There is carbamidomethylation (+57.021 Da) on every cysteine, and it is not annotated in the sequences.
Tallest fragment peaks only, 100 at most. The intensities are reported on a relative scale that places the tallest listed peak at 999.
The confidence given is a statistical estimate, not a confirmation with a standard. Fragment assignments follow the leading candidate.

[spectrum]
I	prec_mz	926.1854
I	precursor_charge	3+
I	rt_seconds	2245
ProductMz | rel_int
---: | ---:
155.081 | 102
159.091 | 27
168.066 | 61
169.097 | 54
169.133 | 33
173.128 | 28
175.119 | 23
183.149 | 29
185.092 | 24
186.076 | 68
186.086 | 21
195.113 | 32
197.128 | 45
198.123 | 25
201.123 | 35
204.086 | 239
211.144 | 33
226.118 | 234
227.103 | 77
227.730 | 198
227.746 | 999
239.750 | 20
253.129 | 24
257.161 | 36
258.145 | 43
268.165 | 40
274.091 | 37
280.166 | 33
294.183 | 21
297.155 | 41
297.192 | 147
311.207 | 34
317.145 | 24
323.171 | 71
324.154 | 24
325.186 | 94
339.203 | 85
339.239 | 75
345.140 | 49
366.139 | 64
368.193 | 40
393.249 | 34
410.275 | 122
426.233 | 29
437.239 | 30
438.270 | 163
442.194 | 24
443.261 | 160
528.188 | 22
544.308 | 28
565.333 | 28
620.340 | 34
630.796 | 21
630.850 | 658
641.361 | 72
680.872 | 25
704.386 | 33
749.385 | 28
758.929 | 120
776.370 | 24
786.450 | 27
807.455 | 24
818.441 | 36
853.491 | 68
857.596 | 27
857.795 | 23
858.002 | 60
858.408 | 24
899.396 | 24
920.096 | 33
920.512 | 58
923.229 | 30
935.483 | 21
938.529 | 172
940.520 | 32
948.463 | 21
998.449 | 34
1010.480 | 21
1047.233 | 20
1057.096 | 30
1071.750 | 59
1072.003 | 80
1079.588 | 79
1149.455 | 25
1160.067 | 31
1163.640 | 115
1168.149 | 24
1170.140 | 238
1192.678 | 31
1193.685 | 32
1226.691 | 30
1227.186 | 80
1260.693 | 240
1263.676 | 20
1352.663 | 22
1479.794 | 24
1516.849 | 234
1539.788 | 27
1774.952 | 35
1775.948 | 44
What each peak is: 155.081 = b2, 169.097 = int. PA, 173.128 = int. SL-28, 183.149 = int. LP-28, 185.092 = int. PS, 195.113 = int. PP, 198.123 = a3, 201.123 = int. SL, 211.144 = int. LP, 226.118 = b3, 227.103 = int. PE, 257.161 = y2-18, 258.145 = y2-17, 268.165 = int. PAV, 297.155 = int. PQA, 297.192 = a4, 323.171 = int. PPQ, 324.154 = int. PEP, 325.186 = b4, 339.239 = int. PLK, 368.193 = int. PQAA, 410.275 = a5, 426.233 = y4-17, 437.239 = int. LPEP, 438.270 = b5, 443.261 = y4, 544.308 = y5, 565.333 = int. PEPLK, 620.340 = int. PPQPSL, 630.850 = y12^2, 641.361 = y6, 704.386 = y13^2, 758.929 = b15^2, 807.455 = b16^2, 920.512 = precursor-17^3, 938.529 = y9, 1057.096 = y20^2, 1163.640 = y11, 1170.140 = y22^2, 1226.691 = y23^2, 1227.186 = y23^2 M+1, 1260.693 = y12, 1516.849 = b15, 1774.952 = y17, 1775.948 = y17 M+1
Best hit: GPAVLPEPLKPQAAFPPQPSLPTPAQK [99%]
Molecular formula: C130H206N32O35 | Error: +0.7 ppm | Matched intensity: 56% | Cleavages seen: 13 of 26 | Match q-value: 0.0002 | Observed mass: 2775.534 Da

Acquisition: The enzyme used for digestion was trypsin. MS/MS fragmentation: HCD.